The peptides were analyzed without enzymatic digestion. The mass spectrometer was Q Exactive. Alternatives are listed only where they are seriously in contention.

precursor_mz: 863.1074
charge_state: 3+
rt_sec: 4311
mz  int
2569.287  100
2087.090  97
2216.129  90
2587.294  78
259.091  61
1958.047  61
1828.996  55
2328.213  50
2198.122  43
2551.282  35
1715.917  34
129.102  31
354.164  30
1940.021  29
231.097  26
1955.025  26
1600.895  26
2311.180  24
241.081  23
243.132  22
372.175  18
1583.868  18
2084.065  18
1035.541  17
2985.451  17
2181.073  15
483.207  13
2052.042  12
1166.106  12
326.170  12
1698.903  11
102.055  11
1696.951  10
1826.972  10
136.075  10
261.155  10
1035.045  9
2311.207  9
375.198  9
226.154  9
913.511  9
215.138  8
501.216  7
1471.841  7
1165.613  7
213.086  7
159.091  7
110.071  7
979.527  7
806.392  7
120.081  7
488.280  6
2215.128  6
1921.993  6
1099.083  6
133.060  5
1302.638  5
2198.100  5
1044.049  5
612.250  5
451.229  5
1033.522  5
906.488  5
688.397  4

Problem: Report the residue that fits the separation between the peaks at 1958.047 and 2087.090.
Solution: It works out to 129.043, which fits glutamate (E) (residue mass 129.043).

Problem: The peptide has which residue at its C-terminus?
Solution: Asparagine, N.

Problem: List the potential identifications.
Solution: EELEEELDEAVERSLKSILNKN
Confidence: high
Alternatives: n/a

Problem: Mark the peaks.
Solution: 133.06 = y1, 261.16 = y2, 375.20 = y3, 488.28 = y4, 688.40 = y6, 1471.84 = y13, 1600.90 = y14, 1715.92 = y15, 1829.00 = y16, 1958.05 = y17, 979.53 = y17^2, 2087.09 = y18, 1044.05 = y18^2, 2216.13 = y19, 259.09 = b2, 372.18 = b3, 501.22 = b4, 1583.87 = y14-NH3, 1698.90 = y15-NH3, 906.49 = y16-NH3^2, 1940.02 = y17-H2O, 1035.05 = y18-H2O^2, 1035.54 = y18-NH3^2, 2198.12 = y19-H2O, 2311.21 = y20-H2O, 241.08 = b2-H2O, 354.16 = b3-H2O, 483.21 = b4-H2O, 612.25 = b5-H2O, 102.06 = a1, 231.10 = a2, 2587.29 = parent, 215.14 = internal-EL-CO, 243.13 = internal-EL

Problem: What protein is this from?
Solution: Neuroendocrine convertase 2 (PCSK2, P16519, Homo sapiens), residues 617 to 638.

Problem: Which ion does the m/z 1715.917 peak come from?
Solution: What appears at m/z 1715.917 is y15, namely the last 15 residues (DEAVERSLKSILNKN), charge 1+.

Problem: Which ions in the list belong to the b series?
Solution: b2, b3 and b4.